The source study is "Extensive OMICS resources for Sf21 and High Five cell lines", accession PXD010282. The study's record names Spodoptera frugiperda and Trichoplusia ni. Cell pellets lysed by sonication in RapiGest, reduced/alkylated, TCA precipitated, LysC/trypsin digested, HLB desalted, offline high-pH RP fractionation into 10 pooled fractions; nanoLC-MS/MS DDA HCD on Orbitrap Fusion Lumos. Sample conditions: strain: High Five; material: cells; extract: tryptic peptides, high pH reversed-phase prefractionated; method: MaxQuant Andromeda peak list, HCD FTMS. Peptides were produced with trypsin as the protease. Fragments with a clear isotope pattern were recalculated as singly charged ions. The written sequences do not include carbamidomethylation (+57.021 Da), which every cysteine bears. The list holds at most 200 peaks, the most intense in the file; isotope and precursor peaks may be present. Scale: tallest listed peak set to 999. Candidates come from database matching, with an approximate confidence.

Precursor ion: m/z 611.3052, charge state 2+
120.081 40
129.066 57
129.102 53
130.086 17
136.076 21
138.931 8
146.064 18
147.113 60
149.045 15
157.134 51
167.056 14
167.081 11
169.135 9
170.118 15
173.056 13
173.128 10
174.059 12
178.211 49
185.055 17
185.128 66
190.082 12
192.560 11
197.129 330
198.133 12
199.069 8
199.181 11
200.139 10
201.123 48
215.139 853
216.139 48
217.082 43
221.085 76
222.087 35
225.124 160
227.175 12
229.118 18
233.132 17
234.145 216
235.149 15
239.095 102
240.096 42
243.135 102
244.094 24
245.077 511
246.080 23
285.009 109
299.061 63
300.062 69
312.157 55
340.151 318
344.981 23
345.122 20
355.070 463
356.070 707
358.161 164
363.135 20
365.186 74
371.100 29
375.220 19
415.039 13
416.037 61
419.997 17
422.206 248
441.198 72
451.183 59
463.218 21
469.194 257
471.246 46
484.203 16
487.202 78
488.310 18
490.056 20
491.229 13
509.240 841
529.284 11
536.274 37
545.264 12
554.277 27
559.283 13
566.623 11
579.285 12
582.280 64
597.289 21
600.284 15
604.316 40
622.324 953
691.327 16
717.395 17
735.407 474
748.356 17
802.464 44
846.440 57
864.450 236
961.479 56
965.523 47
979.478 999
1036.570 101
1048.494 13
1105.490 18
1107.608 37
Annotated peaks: 129.102 y1-H2O, 130.086 y1-NH3, 147.113 y1, 173.128 int IS-CO, 199.181 int II-CO, 201.123 int IS, 215.139 a2, 217.082 int DE-CO, 225.124 b2-H2O, 227.175 int II, 229.118 int ID, 234.145 y2, 235.149 y2 13C, 243.135 b2, 245.077 int DE, 246.080 int DE 13C, 340.151 b3-H2O, 358.161 b3, 363.135 int SGMS, 365.186 y3, 422.206 y4, 469.194 b4-H2O, 471.246 int IDEI, 487.202 b4, 491.229 y5-H2O, 509.240 y5, 582.280 b5-H2O, 600.284 b5, 604.316 y6-H2O, 622.324 y6, 717.395 y7-H2O, 735.407 y7, 846.440 y8-H2O, 864.450 y8, 979.478 y9
Sequences that fit:
1. EIDEIISGMSK 99%
Elemental formula: C51H88N12O20S; Intensity explained: 67%; Cleavages seen: 9 of 10; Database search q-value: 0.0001; Organism: Trichoplusia ni